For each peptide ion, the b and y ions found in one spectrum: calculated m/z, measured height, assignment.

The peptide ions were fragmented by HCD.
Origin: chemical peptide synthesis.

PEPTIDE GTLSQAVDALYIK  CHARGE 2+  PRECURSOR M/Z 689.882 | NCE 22
147.113 17 y1
159.076 6 b2
260.197 19 y2
272.160 10 b3
359.193 26 b4
423.260 34 y3
487.251 16 b5
510.790 10 y9^2
536.344 10 y4
554.306 22 y10^2
558.288 19 b6
607.381 13 y5
610.848 37 y11^2
657.357 12 b7
661.372 3 y12^2
722.408 52 y6
772.384 5 b8
821.477 67 y7
843.421 4 b9
892.514 100 y8
956.505 11 b10
1020.572 49 y9
1107.604 72 y10
1119.568 8 b11
1220.688 7 y11
1232.652 6 b12

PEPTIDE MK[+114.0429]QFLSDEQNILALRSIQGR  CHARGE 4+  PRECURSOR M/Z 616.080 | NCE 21
325.160 3 b4^2
360.199 2 y3
374.186 7 b2
381.702 15 b5^2
415.254 3 y7^2
425.218 12 b6^2
450.772 22 y8^2
456.941 8 y12^3
482.731 10 b7^2
499.955 5 y13^3
502.244 7 b3
507.314 74 y9^2
538.297 8 y14^3
547.253 14 b8^2
563.856 30 y10^2
567.308 23 y15^3
605.002 4 y16^3
620.878 80 y11^2
649.313 28 b4
654.025 3 y17^3
668.304 12 b10^2
684.907 60 y12^2
696.711 3 y18^3
724.846 13 b11^2
749.428 29 y13^2
762.397 27 b5
777.424 4 y19^3
806.942 45 y14^2
849.429 13 b6
850.458 100 y15^2
907.000 3 y16^2
964.456 10 b7
1093.498 6 b8
1221.557 2 b9

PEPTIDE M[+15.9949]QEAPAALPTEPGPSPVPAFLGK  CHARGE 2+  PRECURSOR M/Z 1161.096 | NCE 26
204.134 4 y2
276.101 15 b2
317.218 2 y3
405.144 17 b3
464.287 2 y4
476.181 36 b4
632.377 26 y6
644.271 6 b6
715.308 20 b7
747.404 6 y15^2
803.946 2 y16^2
828.392 55 b8
923.509 21 y19^2
925.445 1 b9
959.028 8 y20^2
1012.583 4 y10
1026.492 2 b10
1069.604 2 y11
1155.535 14 b11
1166.657 56 y12
1295.699 5 y13
1493.800 100 y15
1606.884 16 y16
1677.921 8 y17
1689.815 5 b17
1748.958 1 y18
1846.011 27 y19
1917.048 2 y20

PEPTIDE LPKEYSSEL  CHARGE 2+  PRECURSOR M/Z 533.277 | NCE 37
132.102 100 y1
211.144 15 b2
261.145 5 y2
339.239 10 b3
348.177 3 y3
403.208 2 b7^2
435.209 2 y4
467.729 3 b8^2
468.282 21 b4
476.735 3 y8^2
598.272 2 y5
631.345 15 b5
718.377 12 b6
805.409 20 b7
855.409 10 y7
934.452 18 b8
952.462 25 y8

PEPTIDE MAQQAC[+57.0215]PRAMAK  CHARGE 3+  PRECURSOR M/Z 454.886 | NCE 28
147.113 12 y1
203.085 25 b2
218.150 6 y2
331.143 6 b3
337.194 9 y6^2
349.190 1 y3
417.210 13 y7^2
420.228 1 y4
452.728 31 y8^2
459.202 2 b4
516.758 43 y9^2
530.239 1 b5
580.787 50 y10^2
616.305 100 y11^2
673.381 16 y6
833.412 9 y7
904.449 14 y8
1014.461 3 b9
1032.508 8 y9

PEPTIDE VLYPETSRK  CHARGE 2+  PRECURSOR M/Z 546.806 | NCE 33
147.113 3 y1
213.160 39 b2
359.198 47 y6^2
376.223 2 b3
390.246 1 y3
440.730 23 y7^2
491.294 11 y4
620.336 13 y5
717.389 100 y6
880.452 33 y7
993.536 4 y8

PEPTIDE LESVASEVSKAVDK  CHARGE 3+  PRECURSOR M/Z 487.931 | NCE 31
147.113 21 y1
243.134 79 b2
262.140 29 y2
324.190 1 y6^2
330.166 11 b3
361.208 9 y3
373.724 5 y7^2
429.234 3 b4
432.245 21 y4
438.245 5 y8^2
481.761 43 y9^2
517.280 100 y10^2
560.340 16 y5
566.814 21 y11^2
610.330 77 y12^2
647.372 57 y6
674.851 27 y13^2
746.441 43 y7
875.483 31 y8
962.515 71 y9
1033.552 85 y10
1132.621 1 y11

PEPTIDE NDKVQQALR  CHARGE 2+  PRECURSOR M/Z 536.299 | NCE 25
175.119 21 y1
230.077 12 b2
288.203 8 y2
358.172 22 b3
359.240 13 y3
392.701 2 b7^2
421.764 95 y7^2
457.241 51 b4
479.277 46 y8^2
487.299 23 y4
585.299 10 b5
615.357 93 y5
713.358 4 b6
714.426 100 y6
784.395 3 b7
842.521 15 y7
897.479 9 b8
957.548 2 y8

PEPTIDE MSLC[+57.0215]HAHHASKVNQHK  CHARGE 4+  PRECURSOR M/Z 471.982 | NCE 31
147.113 24 y1
219.080 18 b2
284.172 13 y2
332.164 5 b3
350.193 18 y9^3
456.257 15 y8^2
465.245 23 y12^3
518.588 56 y13^3
524.786 18 y9^2
526.273 18 y4
556.283 41 y14^3
585.294 100 y15^3
593.315 11 y10^2
625.342 16 y5
628.834 35 y11^2
697.363 33 y12^2
753.437 8 y6
777.379 33 y13^2
837.349 6 b7
840.469 27 y7
911.506 15 y8

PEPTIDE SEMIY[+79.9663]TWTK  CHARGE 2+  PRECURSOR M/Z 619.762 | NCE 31
147.113 25 y1
217.082 92 b2
248.160 13 y2
348.122 25 b3
434.240 13 y3
446.204 14 y6^2
461.206 2 b4
511.724 20 y7^2
535.287 17 y4
778.317 100 y5
891.401 73 y6
1022.442 71 y7

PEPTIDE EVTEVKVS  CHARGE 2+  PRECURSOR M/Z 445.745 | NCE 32
106.050 35 y1
205.118 16 y2
229.118 35 b2
330.166 59 b3
331.690 17 y6^2
333.213 100 y3
432.282 86 y4
459.209 6 b4
561.324 36 y5
662.372 58 y6